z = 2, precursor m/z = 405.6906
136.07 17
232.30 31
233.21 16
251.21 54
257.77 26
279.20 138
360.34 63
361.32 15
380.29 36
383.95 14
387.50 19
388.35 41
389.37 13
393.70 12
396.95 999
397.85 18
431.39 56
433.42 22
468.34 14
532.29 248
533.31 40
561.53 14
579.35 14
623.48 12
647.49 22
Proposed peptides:
1) YDTAQGR	99%
Modified residues: none
Precursor error: -0.2 ppm
Bonds covered: 5 of 6
Interpreted peaks: 232.30 (y2) | 360.34 (y3) | 431.39 (y4) | 532.29 (y5) | 647.49 (y6) | 279.20 (b2) | 380.29 (b3) | 579.35 (b5) | 257.77 (y5-H2O(2+)) | 433.42 (b4-H2O) | 251.21 (a2) | 396.95 (precursor-H2O(2+)) | 361.32 (y3 13C) | 533.31 (y5 13C)

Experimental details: Species listed for the study: Bathymodiolus thermophilus and Bathymodiolus azoricus. Recorded for this sample: material: gill tissue. Digest: trypsin. Fragment m/z values are accurate only to about 0.5.